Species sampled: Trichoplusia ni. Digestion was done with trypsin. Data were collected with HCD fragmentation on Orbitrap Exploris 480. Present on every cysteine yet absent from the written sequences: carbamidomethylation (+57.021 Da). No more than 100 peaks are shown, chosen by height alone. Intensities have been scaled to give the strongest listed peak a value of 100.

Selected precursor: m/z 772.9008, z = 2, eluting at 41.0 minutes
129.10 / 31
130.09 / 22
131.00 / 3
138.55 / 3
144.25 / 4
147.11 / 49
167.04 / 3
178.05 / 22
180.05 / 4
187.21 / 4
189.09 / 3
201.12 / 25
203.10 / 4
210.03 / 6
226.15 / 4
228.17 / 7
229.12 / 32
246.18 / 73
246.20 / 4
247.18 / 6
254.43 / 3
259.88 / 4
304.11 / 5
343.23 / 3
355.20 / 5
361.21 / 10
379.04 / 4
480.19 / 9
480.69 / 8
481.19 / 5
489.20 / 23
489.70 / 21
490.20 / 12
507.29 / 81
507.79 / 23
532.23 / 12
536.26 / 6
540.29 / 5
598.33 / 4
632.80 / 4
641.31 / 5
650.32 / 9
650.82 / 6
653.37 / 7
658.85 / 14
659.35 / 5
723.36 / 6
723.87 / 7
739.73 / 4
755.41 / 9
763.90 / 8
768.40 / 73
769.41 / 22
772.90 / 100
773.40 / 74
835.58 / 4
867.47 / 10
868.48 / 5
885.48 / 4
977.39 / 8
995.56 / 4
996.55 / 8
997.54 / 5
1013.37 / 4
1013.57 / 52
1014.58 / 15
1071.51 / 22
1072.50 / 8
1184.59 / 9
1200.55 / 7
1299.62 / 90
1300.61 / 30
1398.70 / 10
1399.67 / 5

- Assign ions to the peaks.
  147.11 → y1
246.18 → y2
361.21 → y3
1013.57 → y9
507.29 → y9++
658.85 → y12++
723.36 → y13++
229.12 → b2
532.23 → b5
1071.51 → b10
536.26 → b10++
1184.59 → b11
1299.62 → b12
650.32 → b12++
1398.70 → b13
129.10 → y1-H2O
130.09 → y1-NH3
228.17 → y2-H2O
995.56 → y9-H2O
996.55 → y9-NH3
641.31 → b12-H2O++
201.12 → a2
763.90 → parent-H2O++
772.90 → parent++
189.09 → int(ST)
304.11 → int(STD)
540.29 → int(PRTNA)
653.37 → int(PRTNAL)
247.18 → y2 iso1
507.79 → y9++ iso1
650.82 → b12++ iso1
659.35 → y12++ iso1
723.87 → y13++ iso1
773.40 → parent++ iso1
1014.58 → y9 iso1
1072.50 → b10 iso1
1300.61 → b12 iso1

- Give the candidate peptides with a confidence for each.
  #1 VESTDPRTNALDVK - 0.99

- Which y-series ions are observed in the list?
  y1, y2, y3, y9, y12 and y13.

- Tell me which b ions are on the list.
  b2, b5, b10, b11, b12 and b13.

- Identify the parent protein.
  Protein 4.1 homolog isoform X1 (LOC113494423, A0A7E5VJS5), residues 1273 to 1286.

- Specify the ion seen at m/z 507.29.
  The identity of the m/z 507.29 peak is y9++: the last 9 residues (PRTNALDVK), charge 2+.